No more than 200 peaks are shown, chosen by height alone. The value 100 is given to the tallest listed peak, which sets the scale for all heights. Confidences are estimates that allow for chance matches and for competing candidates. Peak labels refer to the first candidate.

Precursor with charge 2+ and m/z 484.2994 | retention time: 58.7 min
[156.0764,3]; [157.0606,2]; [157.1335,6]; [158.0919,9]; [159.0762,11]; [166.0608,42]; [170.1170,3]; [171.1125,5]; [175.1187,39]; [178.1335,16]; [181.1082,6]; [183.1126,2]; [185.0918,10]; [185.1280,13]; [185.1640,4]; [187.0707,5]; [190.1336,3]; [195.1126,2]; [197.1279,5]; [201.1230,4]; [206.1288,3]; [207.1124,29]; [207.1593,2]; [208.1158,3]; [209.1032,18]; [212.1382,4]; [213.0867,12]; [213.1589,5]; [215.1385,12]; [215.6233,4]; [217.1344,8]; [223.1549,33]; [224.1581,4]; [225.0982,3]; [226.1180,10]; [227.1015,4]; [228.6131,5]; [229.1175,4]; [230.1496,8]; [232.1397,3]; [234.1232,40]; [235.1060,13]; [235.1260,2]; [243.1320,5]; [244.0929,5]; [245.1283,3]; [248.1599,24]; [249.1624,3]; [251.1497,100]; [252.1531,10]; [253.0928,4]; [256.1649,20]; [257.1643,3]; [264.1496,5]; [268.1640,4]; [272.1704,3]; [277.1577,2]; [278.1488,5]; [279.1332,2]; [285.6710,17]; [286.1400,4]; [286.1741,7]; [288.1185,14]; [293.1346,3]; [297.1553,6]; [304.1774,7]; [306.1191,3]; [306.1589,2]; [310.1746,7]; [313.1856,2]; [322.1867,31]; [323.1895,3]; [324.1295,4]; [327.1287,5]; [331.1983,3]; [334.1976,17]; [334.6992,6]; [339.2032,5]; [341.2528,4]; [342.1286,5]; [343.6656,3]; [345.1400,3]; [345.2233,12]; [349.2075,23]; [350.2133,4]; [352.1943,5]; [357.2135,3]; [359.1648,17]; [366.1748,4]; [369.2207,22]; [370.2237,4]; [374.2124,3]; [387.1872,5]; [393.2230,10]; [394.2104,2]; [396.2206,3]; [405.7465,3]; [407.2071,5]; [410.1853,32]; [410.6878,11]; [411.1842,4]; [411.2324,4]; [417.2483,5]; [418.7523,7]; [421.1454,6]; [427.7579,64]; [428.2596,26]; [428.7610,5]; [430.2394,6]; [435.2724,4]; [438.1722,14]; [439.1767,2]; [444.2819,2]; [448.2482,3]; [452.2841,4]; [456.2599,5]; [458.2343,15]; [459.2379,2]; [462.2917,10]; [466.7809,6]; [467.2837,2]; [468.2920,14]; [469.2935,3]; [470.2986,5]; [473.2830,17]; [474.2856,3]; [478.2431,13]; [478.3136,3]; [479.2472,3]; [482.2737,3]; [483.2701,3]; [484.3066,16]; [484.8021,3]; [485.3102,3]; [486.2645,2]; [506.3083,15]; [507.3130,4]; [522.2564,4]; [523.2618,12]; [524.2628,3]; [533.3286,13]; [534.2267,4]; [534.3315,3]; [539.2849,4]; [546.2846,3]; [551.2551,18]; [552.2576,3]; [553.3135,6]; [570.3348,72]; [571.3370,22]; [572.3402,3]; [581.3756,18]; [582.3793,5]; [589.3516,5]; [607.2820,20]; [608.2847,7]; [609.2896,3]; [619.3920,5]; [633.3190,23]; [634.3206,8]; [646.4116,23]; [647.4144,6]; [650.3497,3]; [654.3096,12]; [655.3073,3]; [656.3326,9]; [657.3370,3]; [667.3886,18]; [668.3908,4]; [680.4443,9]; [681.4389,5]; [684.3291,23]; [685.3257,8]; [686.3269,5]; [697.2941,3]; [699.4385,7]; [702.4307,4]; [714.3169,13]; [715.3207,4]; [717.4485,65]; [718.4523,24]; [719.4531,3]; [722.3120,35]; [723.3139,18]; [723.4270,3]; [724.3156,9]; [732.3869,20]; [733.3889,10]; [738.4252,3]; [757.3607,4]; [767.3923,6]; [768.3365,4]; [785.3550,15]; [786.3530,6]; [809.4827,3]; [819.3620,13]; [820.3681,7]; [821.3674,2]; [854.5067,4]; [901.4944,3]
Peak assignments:
248.1599,y2
349.2075,y3
462.2917,y4
533.3286,y5
646.4116,y6
717.4485,y7
854.5067,y8
427.7579,y8^2
251.1497,b2
322.1867,b3
435.2724,b4
506.3083,b5
619.3920,b6
230.1496,y2-18
331.1983,y3-18
444.2819,y4-18
699.4385,y7-18
418.7523,y8-18^2
304.1774,b3-18
702.4307,b7-18
223.1549,a2
478.3136,a5
256.1649,int(ALA)
268.1640,int(ALT-18)
286.1741,int(ALT)
393.2230,int(HALA)
224.1581,a2 isotope
249.1624,y2 isotope
252.1531,b2 isotope
323.1895,b3 isotope
350.2133,y3 isotope
428.2596,y8^2 isotope
428.7610,y8^2 2nd isotope
507.3130,b5 isotope
534.3315,y5 isotope
647.4144,y6 isotope
718.4523,y7 isotope
719.4531,y7 2nd isotope
Leading candidate: LHALALTTK
ID confidence: 99%
Formula: C44H78N12O12
Theoretical neutral mass: 966.5862 Da
Error: -2.0 ppm
Share of listed intensity explained: 31%
Cleavages seen: 7 of 8
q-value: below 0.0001
Protein match: BolA family protein (SPO1869, Q5LS99)
Residues: 67-75
Species: Ruegeria pomeroyi
Probable co-eluting peptide: NADHLYAPPQAVR (3+, m/z 484.58): y1 175.1187, y3 345.2233, b4 438.1722, y4 473.2830, b5 551.2551, y5 570.3348, y6 667.3886, b6 714.3169, y7 738.4252, b7 785.3550

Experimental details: Species in the dataset: Alteromonas macleodii and Ruegeria pomeroyi DSS-3. Sample conditions: strain: DSS-3; material: cells; medium: acetate. Protein cleavage by trypsin. Mass spectrometer used: Orbitrap Fusion.